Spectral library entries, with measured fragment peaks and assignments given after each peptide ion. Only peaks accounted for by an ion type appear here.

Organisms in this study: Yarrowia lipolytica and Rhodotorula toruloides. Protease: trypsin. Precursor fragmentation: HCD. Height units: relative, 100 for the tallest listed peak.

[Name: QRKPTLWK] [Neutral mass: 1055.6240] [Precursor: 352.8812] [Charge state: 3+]
- 129.101 (83) <y1-H2O>,
- 130.085 (48) <y1-NH3>,
- 147.111 (30) <y1>,
- 159.090 (100) <immonium W>,
- 198.620 (16) <b3-NH3++>,
- 268.139 (35) <b2-NH3>,
- 285.165 (28) <b2>,
- 316.164 (14) <y2-NH3>,
- 322.691 (23) <y5++>,
- 333.191 (60) <y2>,
- 346.877 (79) <p-H2O+++>,
- 347.205 (75) <p-NH3+++>,
- 396.234 (33) <b3-NH3>,
- 413.260 (40) <b3>,
- 446.274 (19) <y3>,
- 446.762 (20) <b7-H2O++>,
- 455.765 (14) <b7++>,
- 547.322 (19) <y4>,
- 593.349 (15) <b5-H2O>,
- 644.376 (15) <y5>,
- 696.446 (16) <a6>,
- 707.419 (13) <b6-NH3>,
- 724.438 (15) <b6>
END
Conf.: 99%

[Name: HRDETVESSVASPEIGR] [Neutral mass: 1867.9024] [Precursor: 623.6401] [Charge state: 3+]
- 110.070 (9) <immonium H>,
- 175.119 (9) <y1>,
- 286.164 (12) <y5++>,
- 329.681 (6) <y6++>,
- 369.682 (6) <b6++>,
- 434.199 (22) <b7++>,
- 468.712 (14) <b8-H2O++>,
- 477.716 (16) <b8++>,
- 512.228 (69) <b9-H2O++>,
- 521.234 (17) <b9++>,
- 561.760 (33) <b10-H2O++>,
- 571.320 (45) <y5>,
- 606.287 (22) <b11++>,
- 639.278 (7) <b5>,
- 658.351 (49) <y6>,
- 710.354 (8) <a6>,
- 729.389 (100) <y7>,
- 738.350 (12) <b6>,
- 828.454 (8) <y8>,
- 867.395 (15) <b7>,
- 915.483 (8) <y9>,
- 1002.529 (10) <y10>,
- 1023.450 (20) <b9-H2O>,
- 1041.455 (13) <b9>,
- 1140.535 (7) <b10>
END
Conf.: 99%

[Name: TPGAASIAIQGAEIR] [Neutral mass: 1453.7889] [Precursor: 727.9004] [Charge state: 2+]
- 155.080 (12) <PG internal>,
- 171.111 (12) <a2>,
- 175.118 (20) <y1>,
- 199.106 (13) <b2>,
- 226.116 (13) <PGA internal>,
- 256.128 (19) <b3>,
- 299.170 (20) <a4>,
- 327.165 (16) <b4>,
- 370.208 (13) <a5>,
- 380.194 (18) <b5-H2O>,
- 398.203 (14) <b5>,
- 467.222 (16) <b6-H2O>,
- 545.303 (22) <y5>,
- 580.310 (16) <b7-H2O>,
- 673.364 (33) <y6>,
- 677.377 (50) <y14++>,
- 718.890 (19) <p-H2O++>,
- 786.447 (38) <y7>,
- 857.482 (100) <y8>,
- 970.570 (47) <y9>,
- 1057.602 (69) <y10>,
- 1128.639 (67) <y11>,
- 1256.704 (37) <y13>
END
Conf.: 99%

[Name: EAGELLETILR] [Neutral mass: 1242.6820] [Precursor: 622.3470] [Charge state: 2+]
- 173.091 (15) <a2>,
- 175.118 (9) <y1>,
- 183.075 (14) <b2-H2O>,
- 187.070 (36) <GE internal>,
- 201.086 (8) <b2>,
- 243.133 (5) <EL internal>,
- 258.107 (8) <b3>,
- 288.202 (11) <y2>,
- 300.154 (13) <GEL internal>,
- 369.139 (33) <b4-H2O>,
- 371.190 (4) <AGEL internal>,
- 387.150 (9) <b4>,
- 401.286 (6) <y3>,
- 482.224 (23) <b5-H2O>,
- 500.234 (7) <b5>,
- 502.334 (28) <y4>,
- 595.307 (7) <b6-H2O>,
- 613.346 (5) <p-H2O++>,
- 631.376 (78) <y5>,
- 726.453 (4) <y6-H2O>,
- 744.459 (100) <y6>,
- 857.544 (69) <y7>,
- 986.584 (7) <y8>,
- 1043.606 (46) <y9>
END
Conf.: 99%